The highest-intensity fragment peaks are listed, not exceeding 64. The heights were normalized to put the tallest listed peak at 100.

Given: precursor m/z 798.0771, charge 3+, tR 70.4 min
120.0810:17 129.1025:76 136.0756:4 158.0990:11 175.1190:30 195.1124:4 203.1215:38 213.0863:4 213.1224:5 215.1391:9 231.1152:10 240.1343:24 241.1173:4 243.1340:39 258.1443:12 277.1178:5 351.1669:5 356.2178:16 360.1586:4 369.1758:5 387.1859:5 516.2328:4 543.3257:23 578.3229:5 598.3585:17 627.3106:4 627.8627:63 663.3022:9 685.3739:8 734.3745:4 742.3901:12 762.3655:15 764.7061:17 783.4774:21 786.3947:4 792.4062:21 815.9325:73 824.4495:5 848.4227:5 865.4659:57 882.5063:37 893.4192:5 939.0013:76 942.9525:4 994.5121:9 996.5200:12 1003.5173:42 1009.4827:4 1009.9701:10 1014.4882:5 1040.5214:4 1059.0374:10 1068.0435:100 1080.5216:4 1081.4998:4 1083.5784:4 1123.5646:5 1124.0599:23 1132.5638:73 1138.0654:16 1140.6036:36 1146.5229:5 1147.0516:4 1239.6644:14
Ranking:
1) KEEEFVFNDVSERPTPSILR (confident, 99%)
Calculated monoisotopic mass: 2391.2070 Da
Cleavages seen: 12 of 19
Source protein: Peptidase M1 alanyl aminopeptidase C-terminal domain-containing protein (A0A3Q7HW79)
Precursor neutral mass: 2391.209 Da
Stretches of unproven order: S11-R13, P14-L19
Peak identities: 1068.0435 (y18^2) | 939.0013 (y16^2) | 815.9325 (y14^2) | 1132.5638 (y19^2) | 627.8627 (y11^2) | 865.4659 (y15^2) | 1003.5173 (y17^2) | 175.1190 (y1) | 240.1343 (b2-H2O) | 1124.0599 (y19-NH3^2) | 783.4774 (y7) | 792.4062 (parent-NH3^3) | 120.0810 (imm F) | 762.3655 (b6) | 742.3901 (y13^2) | 258.1443 (b2) | 1059.0374 (y18-H2O^2) | 994.5121 (y17-H2O^2) | 663.3022 (b5) | 685.3739 (y12^2) | 369.1758 (b3-H2O) | 387.1859 (b3) | 1123.5646 (y19-H2O^2) | 578.3229 (y10^2) | 277.1178 (internal EF) | 516.2328 (b4) | 241.1173 (b2-NH3) | 734.3745 (a6)
Probable co-eluting peptide: MVEFVDEWGEKSEPEPGPVTK [z=3] - 231.1152 (b2) | 360.1586 (b3) | 598.3585 (y6) | 824.4495 (y8) | 1040.5214 (y10)

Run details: The sample was prepared from Solanum lycopersicum. Experimental condition: strain: Micro-Tom; material: stamens from 10 mm floral buds. Proteins were cut into peptides with trypsin. Instrument for these spectra: Q Exactive.